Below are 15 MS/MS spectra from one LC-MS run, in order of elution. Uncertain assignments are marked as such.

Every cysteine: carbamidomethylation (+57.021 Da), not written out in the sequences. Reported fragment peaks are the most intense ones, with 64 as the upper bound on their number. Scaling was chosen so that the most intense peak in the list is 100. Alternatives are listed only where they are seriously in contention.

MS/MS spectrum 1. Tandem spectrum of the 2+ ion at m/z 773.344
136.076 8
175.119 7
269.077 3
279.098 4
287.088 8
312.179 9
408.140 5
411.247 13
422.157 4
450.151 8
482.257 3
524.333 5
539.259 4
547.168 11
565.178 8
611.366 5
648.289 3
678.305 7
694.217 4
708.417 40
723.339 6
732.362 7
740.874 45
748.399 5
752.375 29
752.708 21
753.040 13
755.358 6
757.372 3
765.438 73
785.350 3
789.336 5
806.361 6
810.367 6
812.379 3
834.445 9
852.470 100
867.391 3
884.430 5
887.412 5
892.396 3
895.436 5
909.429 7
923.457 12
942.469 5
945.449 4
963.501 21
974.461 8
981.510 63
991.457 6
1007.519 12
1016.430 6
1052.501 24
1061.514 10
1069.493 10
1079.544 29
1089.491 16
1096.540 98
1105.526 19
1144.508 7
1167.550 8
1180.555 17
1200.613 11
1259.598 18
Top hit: [Formyl]-EEYDESGPSIVHR
Probability correct: 85%
Elemental formula: C65H96N18O26
Theoretical neutral mass: 1544.6743 Da
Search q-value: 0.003
Fragment assignments: 136.08 imm. Y | 175.12 y(1) | 269.08 b(2)-H2O | 279.10 int YD | 287.09 b(2) | 312.18 y(2) | 408.14 int EYD | 411.25 y(3) | 422.16 a(3) | 450.15 b(3) | 482.26 y(9)-H2O++ | 524.33 y(4) | 547.17 b(4)-H2O | 565.18 b(4) | 611.37 y(5) | 694.22 b(5) | 708.42 y(6) | 765.44 y(7) | 852.47 y(8) | 963.50 y(9)-H2O | 981.51 y(9) | 1096.54 y(10) | 1259.60 y(11)

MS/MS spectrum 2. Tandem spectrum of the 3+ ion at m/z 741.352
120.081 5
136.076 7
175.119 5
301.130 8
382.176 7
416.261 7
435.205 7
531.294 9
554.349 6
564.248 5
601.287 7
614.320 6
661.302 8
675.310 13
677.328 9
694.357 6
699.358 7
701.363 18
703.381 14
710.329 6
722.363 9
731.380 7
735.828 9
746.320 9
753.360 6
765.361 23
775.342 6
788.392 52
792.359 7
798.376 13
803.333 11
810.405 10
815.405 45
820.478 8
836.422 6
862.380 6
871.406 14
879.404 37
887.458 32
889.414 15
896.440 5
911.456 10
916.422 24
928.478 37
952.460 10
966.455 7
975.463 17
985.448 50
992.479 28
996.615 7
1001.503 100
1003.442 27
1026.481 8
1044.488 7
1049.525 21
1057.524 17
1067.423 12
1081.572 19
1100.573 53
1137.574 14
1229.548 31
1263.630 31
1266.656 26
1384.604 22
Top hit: IFCMHGGLSPELNSM[Oxidation]DQIR isolated at M+1
Probability correct: 99%
Elemental formula: C93H149N27O30S3
Theoretical neutral mass: 2220.0126 Da
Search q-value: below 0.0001
Fragment assignments: 120.08 imm. F | 175.12 y(1) | 416.26 y(3) | 531.29 y(4) | 601.29 y(10)-NH3++ | 661.30 y(5)-NH3 | 701.36 y(6)-CH4SO | 746.32 b(6) | 765.36 y(6) | 775.34 a(7) | 803.33 b(7) | 815.41 y(7)-CH4SO | 862.38 y(7)-NH3 | 879.40 y(7) | 916.42 b(8) | 975.46 y(8)-NH3 | 985.45 b(9)-H2O | 992.48 y(8) | 1003.44 b(9) | 1057.52 y(9)-CH4SO | 1229.55 b(11)

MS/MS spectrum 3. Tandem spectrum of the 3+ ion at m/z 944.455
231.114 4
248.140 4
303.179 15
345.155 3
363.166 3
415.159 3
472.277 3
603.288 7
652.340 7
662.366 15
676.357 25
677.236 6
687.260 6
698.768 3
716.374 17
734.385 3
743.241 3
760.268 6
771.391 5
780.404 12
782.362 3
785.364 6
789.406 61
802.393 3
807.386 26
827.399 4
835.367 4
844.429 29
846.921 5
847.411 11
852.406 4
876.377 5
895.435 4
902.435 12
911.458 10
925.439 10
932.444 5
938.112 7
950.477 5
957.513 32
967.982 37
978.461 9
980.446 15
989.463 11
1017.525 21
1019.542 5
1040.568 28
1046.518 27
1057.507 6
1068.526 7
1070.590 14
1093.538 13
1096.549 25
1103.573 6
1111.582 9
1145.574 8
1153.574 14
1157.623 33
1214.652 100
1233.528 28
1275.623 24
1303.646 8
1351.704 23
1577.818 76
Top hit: QFSCNGTVIEDPEHGSIIQLQGDQR isolated at M+3
Probability correct: 99%
Elemental formula: C118H186N36O43S
Theoretical neutral mass: 2827.3195 Da
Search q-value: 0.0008
Fragment assignments: 248.14 a(2) | 303.18 y(2) | 345.16 b(3)-H2O | 363.17 b(3) | 603.29 y(5) | 676.36 y(12)++ | 677.24 b(6)-NH3 | 716.37 y(6) | 780.40 y(14)-H2O++ | 789.41 y(14)++ | 827.40 y(7)-NH3 | 844.43 y(7) | 846.92 y(15)++ | 876.38 b(8)-H2O | 902.44 y(16)-H2O++ | 957.51 y(8) | 967.98 y(17)++ | 989.46 b(9)-H2O | 1017.53 y(18)++ | 1070.59 y(9) | 1096.55 y(20)++ | 1153.57 y(21)++ | 1157.62 y(10) | 1214.65 y(11) | 1233.53 b(11)-H2O | 1351.70 y(12) | 1577.82 y(14)

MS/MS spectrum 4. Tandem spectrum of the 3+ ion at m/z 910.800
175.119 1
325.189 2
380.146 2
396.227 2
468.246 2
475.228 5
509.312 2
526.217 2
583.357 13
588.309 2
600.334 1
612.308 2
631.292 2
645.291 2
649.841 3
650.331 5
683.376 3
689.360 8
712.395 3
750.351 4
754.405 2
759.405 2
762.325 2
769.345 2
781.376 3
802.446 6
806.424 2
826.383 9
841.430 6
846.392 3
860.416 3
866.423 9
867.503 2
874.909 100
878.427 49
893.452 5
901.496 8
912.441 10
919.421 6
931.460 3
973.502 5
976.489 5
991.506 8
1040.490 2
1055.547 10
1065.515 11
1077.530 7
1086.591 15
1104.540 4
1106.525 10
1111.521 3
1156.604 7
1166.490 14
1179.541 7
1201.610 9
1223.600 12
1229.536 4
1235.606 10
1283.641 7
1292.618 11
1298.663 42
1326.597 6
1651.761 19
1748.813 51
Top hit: APVGALSSALLPPSEDGTSHEEPPLTR isolated at M+2
Probability correct: 99%
Elemental formula: C118H190N32O42
Theoretical neutral mass: 2727.3715 Da
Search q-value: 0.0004
Fragment assignments: 175.12 y(1) | 325.19 b(4) | 396.23 b(5) | 509.31 b(6) | 526.22 int PPSED | 583.36 y(5) | 612.31 y(11)++ | 683.38 b(8) | 712.40 y(6) | 754.41 b(9) | 769.35 y(14)-NH3++ | 826.38 y(15)++ | 841.43 y(7) | 867.50 b(10) | 874.91 y(16)++ | 931.46 y(17)++ | 1065.52 y(9) | 1223.60 y(11) | 1651.76 y(15) | 1748.81 y(16)

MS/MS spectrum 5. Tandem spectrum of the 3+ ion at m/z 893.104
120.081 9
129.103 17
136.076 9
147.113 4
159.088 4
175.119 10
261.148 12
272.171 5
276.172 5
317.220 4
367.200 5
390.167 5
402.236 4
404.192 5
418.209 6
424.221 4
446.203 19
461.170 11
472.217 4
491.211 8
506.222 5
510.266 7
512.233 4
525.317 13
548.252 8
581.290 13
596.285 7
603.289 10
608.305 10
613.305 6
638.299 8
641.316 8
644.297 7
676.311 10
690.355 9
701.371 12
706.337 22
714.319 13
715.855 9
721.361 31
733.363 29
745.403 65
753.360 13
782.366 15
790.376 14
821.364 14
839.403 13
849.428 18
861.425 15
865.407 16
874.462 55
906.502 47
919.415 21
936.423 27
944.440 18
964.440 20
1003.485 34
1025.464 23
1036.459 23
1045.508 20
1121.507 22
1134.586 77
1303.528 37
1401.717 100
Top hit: FKPAYNPYTEPSM[Oxidation]EIFGYHAGLK isolated at M+1
Probability correct: 90%
Elemental formula: C126H178N28O35S
Theoretical neutral mass: 2675.2730 Da
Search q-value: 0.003
Fragment assignments: 120.08 imm. F | 129.10 y(1)-H2O | 136.08 imm. Y | 147.11 y(1) | 276.17 b(2) | 317.22 y(3) | 390.17 int M[Oxidation]EI | 446.20 int PAYN | 461.17 int EPSM[Oxidation] | 525.32 y(5) | 641.32 y(11)++ | 721.36 b(6) | 733.36 y(13)++ | 745.40 y(7) | 839.40 y(15)-H2O++ | 1401.72 y(13)-CH4SO

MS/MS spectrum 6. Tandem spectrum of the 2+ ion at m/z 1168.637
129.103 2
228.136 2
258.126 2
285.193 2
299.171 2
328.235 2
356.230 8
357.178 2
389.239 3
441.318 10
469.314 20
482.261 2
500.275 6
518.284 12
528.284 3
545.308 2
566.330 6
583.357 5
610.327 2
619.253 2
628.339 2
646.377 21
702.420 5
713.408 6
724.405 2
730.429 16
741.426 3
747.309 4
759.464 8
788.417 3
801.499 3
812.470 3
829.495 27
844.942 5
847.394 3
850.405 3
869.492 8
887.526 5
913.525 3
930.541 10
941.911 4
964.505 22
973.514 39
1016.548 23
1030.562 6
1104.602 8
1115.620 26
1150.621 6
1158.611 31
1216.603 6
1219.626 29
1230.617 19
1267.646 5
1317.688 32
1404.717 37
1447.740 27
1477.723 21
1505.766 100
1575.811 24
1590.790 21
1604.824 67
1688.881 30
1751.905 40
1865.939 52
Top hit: KGVAINFVTSSDVEQLKEIEK isolated at M+2
Probability correct: 99%
Elemental formula: C103H172N26O35
Theoretical neutral mass: 2333.2478 Da
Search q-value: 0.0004
Fragment assignments: 129.10 y(1)-H2O | 228.14 int IN | 285.19 b(3) | 299.17 int AIN | 328.24 a(4) | 356.23 b(4) | 357.18 int VEQ | 389.24 y(3) | 441.32 a(5) | 469.31 b(5) | 500.28 y(4)-H2O | 518.28 y(4) | 566.33 b(6)-NH3 | 583.36 b(6) | 610.33 b(12)++ | 646.38 y(5) | 713.41 b(7)-NH3 | 730.43 b(7) | 759.46 y(6) | 788.42 b(15)++ | 801.50 a(8) | 812.47 b(8)-NH3 | 829.50 b(8) | 844.94 b(16)++ | 887.53 y(7) | 913.53 b(9)-NH3 | 930.54 b(9) | 964.51 b(18)-H2O++ | 973.51 b(18)++ | 1016.55 y(8) | 1104.60 b(11) | 1115.62 y(9) | 1158.61 precursor-H2O++ | 1219.63 b(12) | 1317.69 y(11) | 1404.72 y(12) | 1447.74 b(14) | 1505.77 y(13) | 1575.81 b(15) | 1604.82 y(14) | 1688.88 b(16) | 1751.91 y(15) | 1865.94 y(16)

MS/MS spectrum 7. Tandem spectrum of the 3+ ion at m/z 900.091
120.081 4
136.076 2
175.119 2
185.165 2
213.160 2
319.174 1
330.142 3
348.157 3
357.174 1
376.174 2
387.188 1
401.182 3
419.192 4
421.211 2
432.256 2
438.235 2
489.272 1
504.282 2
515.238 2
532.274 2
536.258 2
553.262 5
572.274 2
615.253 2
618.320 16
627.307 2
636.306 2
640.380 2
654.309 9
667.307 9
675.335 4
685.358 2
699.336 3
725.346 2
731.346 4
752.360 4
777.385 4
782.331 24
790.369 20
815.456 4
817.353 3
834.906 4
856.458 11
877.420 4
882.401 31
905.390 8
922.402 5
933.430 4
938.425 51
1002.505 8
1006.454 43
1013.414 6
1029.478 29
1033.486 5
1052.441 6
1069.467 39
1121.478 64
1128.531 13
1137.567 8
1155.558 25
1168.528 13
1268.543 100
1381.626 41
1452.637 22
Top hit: VIMSAPPKDDTPMFVMGVN[Deamidated]NDQYK
Probability correct: 85%
Elemental formula: C118H184N28O38S3
Theoretical neutral mass: 2697.2488 Da
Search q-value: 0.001
Fragment assignments: 120.08 imm. F | 136.08 imm. Y | 185.17 a(2) | 213.16 b(2) | 421.21 y(3)-NH3 | 438.24 y(3) | 553.26 y(4) | 654.31 int PPKDDT | 667.31 y(5) | 782.33 y(6) | 938.43 y(8) | 1052.44 y(9)-NH3 | 1069.47 y(9) | 1137.57 b(11)-H2O | 1168.53 y(10)

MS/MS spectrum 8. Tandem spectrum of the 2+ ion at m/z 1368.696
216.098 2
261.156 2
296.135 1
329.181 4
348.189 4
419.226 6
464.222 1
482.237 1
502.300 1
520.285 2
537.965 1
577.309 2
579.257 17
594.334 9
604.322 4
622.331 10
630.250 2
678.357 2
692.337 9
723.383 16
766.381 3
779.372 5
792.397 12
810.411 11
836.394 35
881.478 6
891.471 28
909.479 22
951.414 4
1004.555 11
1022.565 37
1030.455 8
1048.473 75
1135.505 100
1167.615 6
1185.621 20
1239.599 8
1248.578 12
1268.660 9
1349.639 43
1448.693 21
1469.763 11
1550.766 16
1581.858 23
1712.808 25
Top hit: TNLVGHTSVLYTVTISPDGSLCASGGK isolated at M+2
Probability correct: 99%
Elemental formula: C117H192N32O41S
Theoretical neutral mass: 2733.3643 Da
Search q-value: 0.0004
Fragment assignments: 216.10 b(2) | 261.16 y(3) | 296.14 int GHT | 329.18 b(3) | 348.19 y(4) | 419.23 y(5) | 579.26 y(6) | 594.33 a(6) | 604.32 b(6)-H2O | 622.33 b(6) | 692.34 y(7) | 723.38 b(7) | 766.38 y(16)-H2O++ | 779.37 y(8) | 792.40 b(8)-H2O | 810.41 b(8) | 836.39 y(9) | 881.48 a(9) | 891.47 b(9)-H2O | 909.48 b(9) | 951.41 y(10) | 1004.56 b(10)-H2O | 1022.57 b(10) | 1030.46 y(11)-H2O | 1048.47 y(11) | 1135.51 y(12) | 1167.62 b(11)-H2O | 1185.62 b(11) | 1248.58 y(13) | 1268.66 b(12)-H2O | 1349.64 y(14) | 1448.69 y(15) | 1469.76 b(14)-NH3 | 1581.86 b(15)-H2O | 1712.81 y(17)

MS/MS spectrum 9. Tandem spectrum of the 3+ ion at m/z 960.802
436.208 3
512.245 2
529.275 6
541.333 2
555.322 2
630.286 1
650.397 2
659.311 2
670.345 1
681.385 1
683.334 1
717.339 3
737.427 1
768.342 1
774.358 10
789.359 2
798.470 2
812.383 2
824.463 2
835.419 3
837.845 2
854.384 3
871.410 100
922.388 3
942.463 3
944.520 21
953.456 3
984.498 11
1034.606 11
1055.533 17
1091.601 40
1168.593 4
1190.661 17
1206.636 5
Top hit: ADKLISAVENETYDCIAIPGGMPGAER isolated at M+3
Probability correct: 85%
Elemental formula: C122H197N33O43S2
Theoretical neutral mass: 2876.3684 Da
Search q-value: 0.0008
Fragment assignments: 436.21 y(9)++ | 512.25 y(5)-NH3 | 529.28 y(5) | 541.33 b(5) | 681.39 b(7)-H2O | 717.34 y(7) | 774.36 y(8) | 798.47 b(8) | 854.38 y(16)++ | 871.41 y(9) | 984.50 y(10) | 1055.53 y(11) | 1168.59 y(12)

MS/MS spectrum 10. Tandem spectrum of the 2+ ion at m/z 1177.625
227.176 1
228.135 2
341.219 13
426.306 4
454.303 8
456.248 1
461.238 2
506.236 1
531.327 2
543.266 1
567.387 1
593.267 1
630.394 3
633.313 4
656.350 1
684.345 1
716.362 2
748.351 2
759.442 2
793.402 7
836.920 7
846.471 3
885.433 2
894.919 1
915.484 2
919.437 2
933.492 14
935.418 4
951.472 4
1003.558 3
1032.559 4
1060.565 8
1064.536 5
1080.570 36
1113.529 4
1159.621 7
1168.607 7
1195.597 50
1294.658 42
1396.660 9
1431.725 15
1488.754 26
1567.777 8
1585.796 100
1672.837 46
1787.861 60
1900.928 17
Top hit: LINLIDSPGHVDFSSEVTAALR
Probability correct: 99%
Elemental formula: C104H168N28O34
Theoretical neutral mass: 2353.2278 Da
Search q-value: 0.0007
Fragment assignments: 227.18 b(2) | 228.14 int IN | 341.22 b(3) | 426.31 a(4) | 454.30 b(4) | 456.25 int NLID | 506.24 int PGHVD | 531.33 y(5) | 567.39 b(5) | 630.39 y(6) | 716.36 y(13)++ | 759.44 y(7) | 793.40 y(15)++ | 836.92 y(16)++ | 846.47 y(8) | 885.43 y(17)-H2O++ | 915.48 y(9)-H2O | 933.49 y(9) | 1064.54 y(20)++ | 1080.57 y(10) | 1168.61 precursor-H2O++ | 1195.60 y(11) | 1294.66 y(12) | 1431.73 y(13) | 1488.75 y(14) | 1567.78 y(15)-H2O | 1585.80 y(15) | 1672.84 y(16) | 1787.86 y(17) | 1900.93 y(18)

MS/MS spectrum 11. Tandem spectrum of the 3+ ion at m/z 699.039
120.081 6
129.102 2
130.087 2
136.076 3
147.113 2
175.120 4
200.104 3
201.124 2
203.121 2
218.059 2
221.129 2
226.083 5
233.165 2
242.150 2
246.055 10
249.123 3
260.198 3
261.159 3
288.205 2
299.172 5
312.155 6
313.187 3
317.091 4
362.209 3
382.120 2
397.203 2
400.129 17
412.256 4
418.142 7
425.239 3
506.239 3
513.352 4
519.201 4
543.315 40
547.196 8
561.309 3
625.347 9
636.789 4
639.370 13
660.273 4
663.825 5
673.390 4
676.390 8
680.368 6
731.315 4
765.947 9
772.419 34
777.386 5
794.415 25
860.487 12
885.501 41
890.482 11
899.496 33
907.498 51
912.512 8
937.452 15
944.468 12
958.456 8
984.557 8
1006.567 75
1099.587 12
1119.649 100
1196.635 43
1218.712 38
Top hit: [Formyl]-GCATFLAQVIVLNHPGEIK
Probability correct: 80%
Fragment assignments: 120.08 imm. F | 129.10 y(1)-H2O | 130.09 y(1)-NH3 | 147.11 y(1) | 200.10 int AQ | 218.06 a(2) | 221.13 int TF-CO | 233.17 int FL-CO | 246.06 b(2) | 249.12 int TF | 260.20 y(2) | 261.16 int FL | 299.17 int AQV | 313.19 int LAQ | 317.09 b(3) | 362.21 int TFL | 400.13 b(4)-H2O | 412.26 int LAQV | 418.14 b(4) | 543.32 y(5) | 547.20 b(5)-H2O | 660.27 b(6)-H2O | 680.37 y(6) | 731.32 b(7)-H2O | 765.95 y(14)++ | 777.39 y(7)-NH3 | 794.42 y(7) | 890.48 y(8)-NH3 | 907.50 y(8) | 958.46 b(9)-H2O | 1006.57 y(9) | 1119.65 y(10) | 1218.71 y(11)

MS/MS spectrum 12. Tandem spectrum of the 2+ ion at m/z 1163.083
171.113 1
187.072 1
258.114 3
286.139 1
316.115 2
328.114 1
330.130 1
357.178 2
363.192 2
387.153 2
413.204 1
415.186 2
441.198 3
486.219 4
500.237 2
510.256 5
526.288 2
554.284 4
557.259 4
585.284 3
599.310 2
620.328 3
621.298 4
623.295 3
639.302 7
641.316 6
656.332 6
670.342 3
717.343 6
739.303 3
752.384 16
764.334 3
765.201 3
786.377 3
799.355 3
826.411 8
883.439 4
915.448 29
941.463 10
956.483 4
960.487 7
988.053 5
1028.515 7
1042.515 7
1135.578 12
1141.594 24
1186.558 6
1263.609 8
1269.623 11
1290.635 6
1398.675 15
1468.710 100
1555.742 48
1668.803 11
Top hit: AVVGEEALSPDDLLYLEFTDK isolated at M+1
Probability correct: 99%
Elemental formula: C105H162N22O37
Theoretical neutral mass: 2323.1471 Da
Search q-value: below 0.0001
Fragment assignments: 171.11 b(2) | 187.07 int GE | 286.14 int VGE | 316.12 int GEE | 328.11 int PDD | 330.13 int EEA | 363.19 y(3) | 387.15 int GEEA | 413.20 int LSPD | 441.20 int PDDL | 510.26 y(4) | 554.28 int PDDLL | 585.28 b(6) | 621.30 y(5)-H2O | 639.30 y(5) | 656.33 b(7) | 717.34 int PDDLLY | 752.38 y(6) | 826.41 y(14)-NH3++ | 915.45 y(7) | 1028.52 y(8) | 1141.59 y(9) | 1468.71 y(12) | 1555.74 y(13) | 1668.80 y(14)

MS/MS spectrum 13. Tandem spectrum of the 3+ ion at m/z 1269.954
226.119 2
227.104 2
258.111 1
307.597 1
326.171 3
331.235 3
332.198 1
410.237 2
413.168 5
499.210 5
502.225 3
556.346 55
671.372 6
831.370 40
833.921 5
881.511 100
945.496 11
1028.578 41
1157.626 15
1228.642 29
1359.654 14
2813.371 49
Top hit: ALEQLNYLGALDDEGELSPEGESM[Oxidation]AEFPLDPQLAK isolated at M+2
Probability correct: 50%
Close rivals: ALELLNYLAALNDDGDLTELGSM[Oxidation]MAEFPLDPQLAK (10%)
The evidence is split between these peptides.
Fragment assignments, assuming the first: 226.12 int PQ | 227.10 int PE | 258.11 int EQ | 326.17 int PLD | 331.24 y(3) | 410.24 int PQLA | 413.17 int PEGE | 556.35 y(5) | 671.37 y(6) | 881.51 y(8) | 945.50 b(8) | 1028.58 y(9) | 1157.63 y(10) | 1228.64 y(11)

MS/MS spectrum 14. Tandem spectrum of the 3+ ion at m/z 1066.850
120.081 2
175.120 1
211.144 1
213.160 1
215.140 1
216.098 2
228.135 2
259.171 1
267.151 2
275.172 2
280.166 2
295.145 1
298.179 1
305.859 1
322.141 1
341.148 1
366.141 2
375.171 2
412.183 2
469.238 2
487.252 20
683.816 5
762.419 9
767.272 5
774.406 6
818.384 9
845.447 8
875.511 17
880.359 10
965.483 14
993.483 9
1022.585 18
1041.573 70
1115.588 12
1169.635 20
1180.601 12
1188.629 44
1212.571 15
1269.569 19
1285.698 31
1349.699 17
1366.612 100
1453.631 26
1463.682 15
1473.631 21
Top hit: VLGQNLHLFFFDTNVSPGSCFW[Dioxidation]LPDGAK
Probability correct: 40%
Fragment assignments: 120.08 imm. F | 211.14 int LP | 213.16 b(2) | 216.10 int TN | 228.14 int NL | 267.15 int FF-CO | 275.17 y(3) | 295.15 int FF | 341.15 int PDGA | 469.24 y(5)-H2O | 487.25 y(5) | 683.82 y(12)++ | 762.42 b(7) | 875.51 b(8) | 965.48 y(8) | 1022.59 b(9) | 1169.64 b(10) | 1269.57 y(11) | 1366.61 y(12) | 1453.63 y(13)

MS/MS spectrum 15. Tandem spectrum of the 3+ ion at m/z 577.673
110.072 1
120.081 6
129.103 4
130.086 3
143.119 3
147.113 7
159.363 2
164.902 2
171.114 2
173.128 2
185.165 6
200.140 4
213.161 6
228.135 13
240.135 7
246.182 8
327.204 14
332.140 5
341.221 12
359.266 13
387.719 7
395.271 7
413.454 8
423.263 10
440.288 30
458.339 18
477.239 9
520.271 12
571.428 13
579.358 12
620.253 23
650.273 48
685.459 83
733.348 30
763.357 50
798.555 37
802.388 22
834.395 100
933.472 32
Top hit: GSIVGPDLAVLNLVLVK + an aluminium ion in place of three protons (+23.958 Da) (site open)
Probability correct: 90%
Fragment assignments: 129.10 y(1)-H2O | 130.09 y(1)-NH3 | 143.12 int AV-CO | 147.11 y(1) | 171.11 int AV | 185.17 int IV-CO | 200.14 int LN-CO | 213.16 int IV | 228.14 int LN | 240.14 b(3)-H2O | 246.18 y(2) | 327.20 int VLN | 341.22 int LNL | 359.27 y(3) | 440.29 int VLNL | 458.34 y(4) | 571.43 y(5) | 650.27 b(7) | 685.46 y(6) | 763.36 b(8) | 798.56 y(7) | 834.40 b(9) | 933.47 b(10)

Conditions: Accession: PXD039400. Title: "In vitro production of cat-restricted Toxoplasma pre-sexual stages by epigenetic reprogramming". Species in the dataset: Homo sapiens and Toxoplasma gondii RH. Recorded for this sample: strain: RH AP2XII-1 mAID / AP2XI-2 mAID; material: infected human foreskin fibroblast cells; genotype: AP2XII-1 and AP2XI-2 conditional double knockdown (auxin-inducible degron); treatment: indole-3-acetic acid (AP2 depletion); time: 48 h; medium: DMEM with 10% fetal bovine serum. The peptides come from proteins digested with trypsin. Spectra were acquired on Q Exactive HF.